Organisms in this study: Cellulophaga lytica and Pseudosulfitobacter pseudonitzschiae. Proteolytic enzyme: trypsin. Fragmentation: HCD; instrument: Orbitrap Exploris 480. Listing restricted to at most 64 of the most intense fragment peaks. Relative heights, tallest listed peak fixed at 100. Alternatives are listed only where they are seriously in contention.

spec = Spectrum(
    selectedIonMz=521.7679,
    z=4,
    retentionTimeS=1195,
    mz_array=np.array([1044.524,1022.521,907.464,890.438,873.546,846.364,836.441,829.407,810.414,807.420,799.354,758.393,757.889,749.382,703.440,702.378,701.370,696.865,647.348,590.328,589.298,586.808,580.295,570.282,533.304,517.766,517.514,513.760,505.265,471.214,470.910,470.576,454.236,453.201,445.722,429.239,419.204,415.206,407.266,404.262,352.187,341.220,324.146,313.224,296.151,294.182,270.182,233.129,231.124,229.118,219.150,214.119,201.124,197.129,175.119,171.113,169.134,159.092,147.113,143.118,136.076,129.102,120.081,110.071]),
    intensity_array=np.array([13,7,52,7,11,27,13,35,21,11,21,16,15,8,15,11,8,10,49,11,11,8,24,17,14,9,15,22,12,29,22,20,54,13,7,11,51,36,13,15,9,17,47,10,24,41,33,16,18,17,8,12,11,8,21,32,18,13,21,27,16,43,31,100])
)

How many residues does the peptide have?
Number of residues: 16.

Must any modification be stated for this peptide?
None to report.

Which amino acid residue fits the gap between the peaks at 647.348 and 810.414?
The spacing comes out at 163.066. That corresponds to tyrosine (Y), residue mass 163.063.

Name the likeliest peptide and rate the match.
HWFVNDLKHPYNETKR
Reliability: 99%
Close rivals: none

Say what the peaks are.
y(1) at 175.119, y(3) at 404.262, y(4) at 533.304, y(5) at 647.348, y(6) at 810.414, y(7) at 907.464, y(7)^2+ at 454.236, y(8) at 1044.524, y(9)^2+ at 586.808, y(10)^3+ at 429.239, y(12)^2+ at 757.889, y(13)^2+ at 807.420, b(2) at 324.146, b(3) at 471.214, b(4) at 570.282, b(6) at 799.354, b(9)^2+ at 589.298, y(7)-NH3 at 890.438, y(7)-NH3^2+ at 445.722, y(8)-H2O^2+ at 513.760, y(12)-NH3^2+ at 749.382, b(3)-H2O at 453.201, b(8)-H2O at 1022.521, b(9)-H2O^2+ at 580.295, a(2) at 296.151, prec-NH3^4+ at 517.514, int DL-CO at 201.124, int VN at 214.119, int DL at 229.118, imm H at 110.071, imm F at 120.081, imm Y at 136.076, imm W at 159.092, prec-NH3^4+ 13C at 517.766, y(12)^2+ 13C at 758.393

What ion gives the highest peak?
For m/z 110.071, the assignment is imm H: the immonium ion of histidine.

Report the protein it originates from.
Glucose-methanol-choline oxidoreductase (Celly_1667, F0RAT5, Cellulophaga lytica), residues 93 to 108.